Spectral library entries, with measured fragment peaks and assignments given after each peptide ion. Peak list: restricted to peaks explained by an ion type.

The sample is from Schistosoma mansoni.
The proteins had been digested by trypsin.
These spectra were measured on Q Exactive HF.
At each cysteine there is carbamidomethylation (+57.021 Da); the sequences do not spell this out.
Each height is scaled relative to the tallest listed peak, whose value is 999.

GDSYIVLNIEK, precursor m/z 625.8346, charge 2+
```text
129.102(106) (y1-H2O)
136.076(773) (imm Y)
147.113(105) (y1)
173.055(136) (b2)
200.139(137) (internal-LN-CO)
213.160(133) (internal-IV)
223.107(312) (internal-SY-CO)
228.134(252) (internal-LN)
242.076(169) (b3-H2O)
251.102(146) (internal-SY)
258.145(183) (y2-H2O)
260.087(194) (b3)
276.154(202) (y2)
327.202(306) (internal-VLN)
389.239(194) (y3)
405.140(120) (b4-H2O)
440.286(213) (internal-IVLN)
486.255(111) (y4-NH3)
503.281(386) (y4)
616.366(636) (y5)
715.433(999) (y6)
828.518(905) (y7)
```
Reliability: very strong, 99%